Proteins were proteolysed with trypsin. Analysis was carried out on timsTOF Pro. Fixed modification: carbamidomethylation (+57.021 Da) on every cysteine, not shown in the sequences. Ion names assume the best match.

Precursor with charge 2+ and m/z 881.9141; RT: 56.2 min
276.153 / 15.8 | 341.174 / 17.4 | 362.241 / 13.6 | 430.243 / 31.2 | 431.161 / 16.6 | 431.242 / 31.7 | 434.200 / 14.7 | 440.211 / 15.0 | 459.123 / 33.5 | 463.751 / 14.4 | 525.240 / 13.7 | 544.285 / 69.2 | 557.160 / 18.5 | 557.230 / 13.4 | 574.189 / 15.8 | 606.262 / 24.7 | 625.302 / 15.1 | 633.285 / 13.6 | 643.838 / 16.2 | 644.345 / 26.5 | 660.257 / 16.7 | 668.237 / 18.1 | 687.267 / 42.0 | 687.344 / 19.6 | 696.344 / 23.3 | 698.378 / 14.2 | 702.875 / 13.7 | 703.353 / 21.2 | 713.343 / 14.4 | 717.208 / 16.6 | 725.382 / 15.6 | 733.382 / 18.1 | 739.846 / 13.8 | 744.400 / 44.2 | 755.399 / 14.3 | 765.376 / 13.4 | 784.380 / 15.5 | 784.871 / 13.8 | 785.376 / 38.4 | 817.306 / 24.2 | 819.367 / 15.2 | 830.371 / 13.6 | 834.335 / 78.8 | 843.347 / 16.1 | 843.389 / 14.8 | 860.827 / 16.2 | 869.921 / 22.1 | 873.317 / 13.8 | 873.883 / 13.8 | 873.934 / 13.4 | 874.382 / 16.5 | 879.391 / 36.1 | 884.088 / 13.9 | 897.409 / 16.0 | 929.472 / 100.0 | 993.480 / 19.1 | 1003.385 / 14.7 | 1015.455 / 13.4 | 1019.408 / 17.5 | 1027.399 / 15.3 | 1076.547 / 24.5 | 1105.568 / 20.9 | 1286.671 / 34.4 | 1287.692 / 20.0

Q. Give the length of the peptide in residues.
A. Residues: 15.

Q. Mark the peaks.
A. 430.24 (y3) | 544.29 (y4) | 744.40 (y6) | 929.47 (y8) | 1076.55 (y9) | 1286.67 (y11) | 643.84 (y11 2+) | 574.19 (b5) | 687.27 (b6) | 834.34 (b7) | 1019.41 (b9) | 459.12 (b4-H2O) | 557.16 (b5-NH3) | 817.31 (b7-NH3) | 434.20 (int. FGQT)

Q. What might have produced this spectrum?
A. DCSNPLFGQTVNPWK (prob. 90%)

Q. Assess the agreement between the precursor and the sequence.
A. -0.5 ppm, based on a calculated m/z of 881.9145.